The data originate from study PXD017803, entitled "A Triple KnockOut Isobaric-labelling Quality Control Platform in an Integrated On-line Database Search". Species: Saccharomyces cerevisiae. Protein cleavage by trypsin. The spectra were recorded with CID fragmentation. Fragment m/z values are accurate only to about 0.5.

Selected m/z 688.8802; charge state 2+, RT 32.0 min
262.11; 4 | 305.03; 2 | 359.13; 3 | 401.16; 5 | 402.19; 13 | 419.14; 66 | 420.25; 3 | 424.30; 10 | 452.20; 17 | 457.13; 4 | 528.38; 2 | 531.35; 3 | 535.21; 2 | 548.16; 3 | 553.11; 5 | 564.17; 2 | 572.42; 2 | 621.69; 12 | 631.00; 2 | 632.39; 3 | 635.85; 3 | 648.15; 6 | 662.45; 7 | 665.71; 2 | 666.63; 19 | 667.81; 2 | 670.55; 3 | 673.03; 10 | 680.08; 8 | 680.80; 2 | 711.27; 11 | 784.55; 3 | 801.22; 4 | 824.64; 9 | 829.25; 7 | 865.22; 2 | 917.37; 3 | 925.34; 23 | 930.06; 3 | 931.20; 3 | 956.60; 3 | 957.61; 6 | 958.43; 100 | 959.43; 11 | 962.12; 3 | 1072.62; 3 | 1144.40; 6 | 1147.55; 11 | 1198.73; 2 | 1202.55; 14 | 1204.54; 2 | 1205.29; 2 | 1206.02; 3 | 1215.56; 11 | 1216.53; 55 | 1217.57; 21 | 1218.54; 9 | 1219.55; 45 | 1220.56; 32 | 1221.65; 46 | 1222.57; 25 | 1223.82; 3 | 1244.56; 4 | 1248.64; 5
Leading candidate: (itraq8)-FTLYEPFR
Confidence: almost certain, 99%
Molecular formula: C60[13C]7H97N14[15N]O16
Calculated monoisotopic mass: 1375.7443 Da
Precursor mass error: +1.1 ppm
Explained intensity: 40%
Bond coverage: 6 of 7
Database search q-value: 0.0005
Source protein: Vacuolar protein sorting-associated protein 9 (VPS9, P54787)
Residues: 116-123
Neutral mass: 1375.746 Da
Order not fixed by the main ion series: P6-F7
Ions assigned: [(305.03, "y2-NH3"), (401.16, "y3-H2O"), (402.19, "y3-NH3"), (419.14, "y3"), (420.25, "y3 isotope"), (424.30, "a1"), (452.20, "b1"), (535.21, "b2-H2O"), (548.16, "y4"), (553.11, "b2"), (711.27, "y5"), (925.34, "y7"), (958.43, "b5"), (959.43, "b5 isotope"), (1202.55, "b7")]